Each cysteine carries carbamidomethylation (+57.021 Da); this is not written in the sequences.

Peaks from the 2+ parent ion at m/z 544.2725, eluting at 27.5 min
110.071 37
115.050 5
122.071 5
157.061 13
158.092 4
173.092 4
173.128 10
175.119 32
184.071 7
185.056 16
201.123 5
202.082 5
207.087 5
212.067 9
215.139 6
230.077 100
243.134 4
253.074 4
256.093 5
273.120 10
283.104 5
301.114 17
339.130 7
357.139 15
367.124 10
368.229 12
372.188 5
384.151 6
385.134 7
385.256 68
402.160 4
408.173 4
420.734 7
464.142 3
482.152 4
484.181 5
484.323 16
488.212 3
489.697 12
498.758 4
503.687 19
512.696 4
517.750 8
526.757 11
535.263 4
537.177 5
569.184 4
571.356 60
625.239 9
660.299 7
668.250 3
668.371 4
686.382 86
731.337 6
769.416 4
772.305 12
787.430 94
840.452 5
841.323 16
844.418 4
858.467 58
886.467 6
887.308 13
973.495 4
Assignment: DNATDSVPLR
How sure: 99%
Other contenders: none
Modified residues: none; Monoisotopic mass: 1086.5306 Da; Intensity explained: 66%; Cleavages seen: 7 of 9; Neutral mass: 1086.530 Da; Order taken from the database: D1-N2, P8-L9
Marked peaks:
- y1-NH3, 158.092
- int. AT, 173.092
- y1, 175.119
- a2, 202.082
- b2-H2O, 212.067
- b2, 230.077
- a3, 273.120
- b3-H2O, 283.104
- b3, 301.114
- y3-NH3, 368.229
- b4-H2O, 384.151
- b4-NH3, 385.134
- y3, 385.256
- b4, 402.160
- y8-H2O++, 420.734
- y4, 484.323
- precursor-H2O++, 535.263
- y5, 571.356
- y6-H2O, 668.371
- y6, 686.382
- y7-H2O, 769.416
- y7, 787.430
- y8-H2O, 840.452
- y8, 858.467

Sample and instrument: Conditions of this sample: run type: standard. Fragmentation: HCD. Origin: chemical peptide synthesis.